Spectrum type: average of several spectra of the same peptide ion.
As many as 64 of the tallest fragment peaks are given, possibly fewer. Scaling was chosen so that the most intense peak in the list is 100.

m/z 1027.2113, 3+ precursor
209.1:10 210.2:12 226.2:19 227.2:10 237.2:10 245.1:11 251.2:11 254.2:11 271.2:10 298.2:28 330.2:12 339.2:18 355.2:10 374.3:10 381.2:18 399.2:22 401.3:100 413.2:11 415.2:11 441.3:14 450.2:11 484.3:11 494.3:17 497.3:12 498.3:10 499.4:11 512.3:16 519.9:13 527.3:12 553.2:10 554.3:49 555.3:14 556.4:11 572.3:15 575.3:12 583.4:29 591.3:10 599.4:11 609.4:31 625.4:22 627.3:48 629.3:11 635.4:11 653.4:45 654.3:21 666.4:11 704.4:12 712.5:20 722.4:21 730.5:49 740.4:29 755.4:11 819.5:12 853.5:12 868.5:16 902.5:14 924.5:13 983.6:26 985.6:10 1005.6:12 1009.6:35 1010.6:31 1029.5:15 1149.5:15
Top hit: SSELHVPSSPQLITTPTLWHL[+6.0201]ATPFEGK (90%)
Elemental formula: C135[13C]6H217N35O42
Calculated monoisotopic mass: 3078.6122 Da
Order not shown by the fragments: S1-H5, P7-S9, P10-Q11, L12-W19, L21-K28
Peak annotations: b5 554.3 | b6 653.4 | b4-18 399.2 | b6+i 654.3 | y8 868.5 | b11 1149.5 | b5+i 555.3 | b9 924.5 | y9 1005.6 | b8-18 819.5 | b11^2 575.3 | b6-18 635.4

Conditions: Sampled organism(s): Escherichia coli. These are HCD spectra. The fragment scans are low resolution (about ±0.5 m/z).